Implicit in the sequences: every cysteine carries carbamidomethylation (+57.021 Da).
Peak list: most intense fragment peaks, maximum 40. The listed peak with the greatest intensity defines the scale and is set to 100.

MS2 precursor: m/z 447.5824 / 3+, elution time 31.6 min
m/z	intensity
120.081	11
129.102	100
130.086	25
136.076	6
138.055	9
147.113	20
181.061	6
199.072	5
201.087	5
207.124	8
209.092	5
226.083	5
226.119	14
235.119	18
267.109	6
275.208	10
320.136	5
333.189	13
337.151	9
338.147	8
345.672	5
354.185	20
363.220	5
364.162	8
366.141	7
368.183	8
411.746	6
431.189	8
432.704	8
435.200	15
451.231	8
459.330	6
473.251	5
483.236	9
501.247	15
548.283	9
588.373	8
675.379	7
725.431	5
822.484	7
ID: ENKFPHEAIKK (confidence 99%)
Mods: none
Chemical formula: C61H97N17O17
Error: +0.4 ppm
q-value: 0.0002
Source protein: Rubredoxin (bcd, D5RDA0)
Organism: Fusobacterium nucleatum
Observed mass: 1339.725 Da
Residues whose order the peaks leave open: E1-F4, A8-I9
Annotation:
120.081  imm. F
129.102  y1-H2O
130.086  y1-NH3
147.113  y1
226.083  b2-H2O
275.208  y2
320.136  int(HEA-H2O)
338.147  int(HEA)
363.220  y6(2+)
364.162  int(PHE)
368.183  b6-H2O(2+)
411.746  y7(2+)
432.704  b7-H2O(2+)
435.200  int(PHEA)
451.231  int(HEAI)
459.330  y4
501.247  b4-H2O
548.283  int(PHEAI)
588.373  y5
725.431  y6
822.484  y7

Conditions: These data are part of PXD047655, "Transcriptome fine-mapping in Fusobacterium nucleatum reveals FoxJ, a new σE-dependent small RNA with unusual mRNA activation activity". The sample was taken from Fusobacterium nucleatum subsp. nucleatum ATCC 23726. Sample details: strain: ATCC 23726; material: cells; genome: NZ_CP028109.1. Digestion enzyme: trypsin. Spectra from Orbitrap Fusion, fragmentation method HCD.